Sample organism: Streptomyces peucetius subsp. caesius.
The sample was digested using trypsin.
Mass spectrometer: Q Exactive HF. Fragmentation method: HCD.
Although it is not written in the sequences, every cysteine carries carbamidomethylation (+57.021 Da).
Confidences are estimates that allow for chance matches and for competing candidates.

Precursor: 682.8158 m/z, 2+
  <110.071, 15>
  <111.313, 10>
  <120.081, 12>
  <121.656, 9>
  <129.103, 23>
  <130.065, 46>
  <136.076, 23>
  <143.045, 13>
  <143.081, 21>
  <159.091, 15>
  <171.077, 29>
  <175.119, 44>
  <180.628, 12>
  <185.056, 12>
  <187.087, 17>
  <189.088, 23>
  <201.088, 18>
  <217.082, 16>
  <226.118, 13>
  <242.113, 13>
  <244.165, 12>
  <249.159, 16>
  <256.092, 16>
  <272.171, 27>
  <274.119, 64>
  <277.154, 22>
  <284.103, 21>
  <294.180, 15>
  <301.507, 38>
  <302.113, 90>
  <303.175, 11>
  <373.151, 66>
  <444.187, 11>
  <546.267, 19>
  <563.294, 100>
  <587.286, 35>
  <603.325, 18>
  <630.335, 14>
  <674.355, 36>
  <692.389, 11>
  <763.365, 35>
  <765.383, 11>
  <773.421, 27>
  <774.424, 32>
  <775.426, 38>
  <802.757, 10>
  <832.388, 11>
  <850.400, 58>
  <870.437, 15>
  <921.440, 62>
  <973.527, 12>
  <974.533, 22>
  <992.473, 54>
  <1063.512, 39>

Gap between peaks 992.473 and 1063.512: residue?
Gap: 71.039 | Match: alanine (A) | Residue mass: 71.037

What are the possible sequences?
1. DWAAASAEPQYR (prob. 0.99)

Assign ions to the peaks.
y4	563.294
b2	302.113
b3	373.151
a2	274.119
y8	921.440
y7	850.400
y9	992.473
y1	175.119
y10	1063.512
y6	763.365
imm(Y)	136.076
internal AA	143.081
b2-H2O	284.103
y4-NH3	546.267
internal AE	201.088
imm(W)	159.091
internal PQ	226.118
y7-H2O	832.388
b4	444.187

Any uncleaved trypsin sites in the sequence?
There are none.